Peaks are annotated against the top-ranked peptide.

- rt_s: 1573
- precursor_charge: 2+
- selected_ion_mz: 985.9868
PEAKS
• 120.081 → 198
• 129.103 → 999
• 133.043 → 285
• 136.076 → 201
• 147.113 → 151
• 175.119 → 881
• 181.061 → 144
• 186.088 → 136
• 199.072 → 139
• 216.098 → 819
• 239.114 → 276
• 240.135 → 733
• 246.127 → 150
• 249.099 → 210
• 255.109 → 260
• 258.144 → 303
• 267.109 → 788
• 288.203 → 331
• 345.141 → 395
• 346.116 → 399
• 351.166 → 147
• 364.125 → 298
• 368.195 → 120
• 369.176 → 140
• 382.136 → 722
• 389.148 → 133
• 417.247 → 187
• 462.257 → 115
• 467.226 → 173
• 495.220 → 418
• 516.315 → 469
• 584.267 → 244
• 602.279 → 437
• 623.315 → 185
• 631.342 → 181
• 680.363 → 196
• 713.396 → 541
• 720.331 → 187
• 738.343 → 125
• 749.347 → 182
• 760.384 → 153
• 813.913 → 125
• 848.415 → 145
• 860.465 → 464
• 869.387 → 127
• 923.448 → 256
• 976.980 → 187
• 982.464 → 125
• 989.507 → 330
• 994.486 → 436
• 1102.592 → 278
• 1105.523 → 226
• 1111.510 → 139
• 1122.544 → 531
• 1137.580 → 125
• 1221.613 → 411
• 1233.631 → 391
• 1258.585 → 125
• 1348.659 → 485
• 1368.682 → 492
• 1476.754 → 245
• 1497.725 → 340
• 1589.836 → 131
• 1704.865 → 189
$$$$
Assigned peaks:
- y1, 175.12
- y2, 288.20
- y3, 417.25
- y6, 713.40
- y7, 860.47
- y8, 989.51
- y9, 1102.59
- y10, 1233.63
- y11, 1348.66
- y12, 1476.75
- y13, 1589.84
- y14, 1704.87
- b2, 267.11
- b3, 382.14
- b4, 495.22
- b5, 623.32
- b6, 738.34
- b7, 869.39
- b8, 982.46
- b9, 1111.51
- b10, 1258.59
- b2-H2O, 249.10
- b3-H2O, 364.13
- b6-H2O, 720.33
- a2, 239.11
- a4, 467.23
- p-H2O++, 976.98
- imm. F, 120.08
Putative peptide: HEDLKDMLEFPAQELR
Conf.: 99%
Could also be: -
Molecular formula: C86H135N23O28S
Theoretical neutral mass: 1969.9568 Da
Error: +1.2 ppm
Intensity explained: 45%
Bond coverage: 12 of 15
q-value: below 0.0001
Source protein: Transcription elongation factor SPT5 (SUPT5H, O00267)
Protein positions: 454-469
Protein's organism: Homo sapiens
Precursor neutral mass: 1969.959 Da
Residues the ladder does not order: H1-E2, P11-Q13
Looks chimeric with: ANC(cam)IDSTASAEAVFASEVK, charge 2, m/z 985.47; its peaks: y1 147.11, b2 186.09, b3 346.12, y4 462.26, y6 680.36, y11 1137.58

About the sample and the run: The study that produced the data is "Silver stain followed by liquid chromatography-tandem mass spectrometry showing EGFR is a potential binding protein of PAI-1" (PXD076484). The biological material was derived from Homo sapiens. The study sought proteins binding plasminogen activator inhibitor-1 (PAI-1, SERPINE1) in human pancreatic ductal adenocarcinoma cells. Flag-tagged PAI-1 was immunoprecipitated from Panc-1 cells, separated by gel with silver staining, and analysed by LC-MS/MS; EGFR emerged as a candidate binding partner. Sample details: strain: Panc-1; material: pancreatic ductal adenocarcinoma cells; treatment: pull-down with bait Flag-PAI-1; extract: anti-Flag immunoprecipitate. Protein digestion was performed with trypsin. The fragmentation method was HCD, and the measurements were made on Q Exactive Plus.